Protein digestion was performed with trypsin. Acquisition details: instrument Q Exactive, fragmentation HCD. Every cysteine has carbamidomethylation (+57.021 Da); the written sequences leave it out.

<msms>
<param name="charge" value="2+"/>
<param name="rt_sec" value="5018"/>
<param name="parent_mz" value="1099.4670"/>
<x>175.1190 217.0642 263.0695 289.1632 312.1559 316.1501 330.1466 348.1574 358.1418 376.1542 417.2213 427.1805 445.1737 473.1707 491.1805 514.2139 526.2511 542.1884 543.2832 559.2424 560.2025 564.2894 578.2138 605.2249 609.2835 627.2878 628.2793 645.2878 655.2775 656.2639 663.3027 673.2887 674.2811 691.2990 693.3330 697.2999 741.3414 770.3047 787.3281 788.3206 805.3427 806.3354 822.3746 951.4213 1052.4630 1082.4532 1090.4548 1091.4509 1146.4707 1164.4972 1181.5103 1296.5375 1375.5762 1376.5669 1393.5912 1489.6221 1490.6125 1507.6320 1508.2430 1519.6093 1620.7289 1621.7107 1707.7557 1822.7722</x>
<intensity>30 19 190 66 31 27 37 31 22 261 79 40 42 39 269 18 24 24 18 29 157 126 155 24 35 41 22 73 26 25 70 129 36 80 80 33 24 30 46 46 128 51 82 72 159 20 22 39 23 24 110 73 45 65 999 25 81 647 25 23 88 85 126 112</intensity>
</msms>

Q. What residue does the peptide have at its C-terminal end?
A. R (arginine).

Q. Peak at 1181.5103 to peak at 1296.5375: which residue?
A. The residue matching the gap of 115.0272 is aspartate (D), residue mass 115.0269.

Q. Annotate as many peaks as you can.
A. 175.12 y1 +R | 289.16 y2 +N | 417.22 y3 +Q | 564.29 y4 +F | 693.33 y5 +E | 822.37 y6 +E | 951.42 y7 +E | 1052.46 y8 +T | 1181.51 y9 +E | 1296.54 y10 +D | 1393.59 y11 +P | 697.30 y11^2 | 1507.63 y12 +N | 1620.73 y13 +I | 1707.76 y14 +S | 1822.77 y15 +D | 263.07 b2 +M[+15.9949]D | 376.15 b3 +L | 491.18 b4 +D | 578.21 b5 +S | 691.30 b6 +I | 805.34 b7 +N | 1146.47 b10 +PDE | 1376.57 b12 +TE | 1375.58 y11-H2O | 1489.62 y12-H2O | 1490.61 y12-NH3 | 312.16 b3-CH4SO | 358.14 b3-H2O | 427.18 b4-CH4SO | 473.17 b4-H2O | 514.21 b5-CH4SO | 560.20 b5-H2O | 673.29 b6-H2O | 741.34 b7-CH4SO | 787.33 b7-H2O | 788.32 b7-NH3 | 348.16 a3 | 663.30 a6 | 1090.45 precursor-H2O^2 | 316.15 int LDS

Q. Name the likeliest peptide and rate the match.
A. M[+15.9949]DLDSINPDETEEEFQNR (almost certain)

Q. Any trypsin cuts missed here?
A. No.

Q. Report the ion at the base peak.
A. The signal at m/z 1393.5912 corresponds to y11, namely the last 11 residues (PDETEEEFQNR), charge 1+.

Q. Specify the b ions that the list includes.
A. b2, b3, b4, b5, b6, b7, b10 and b12.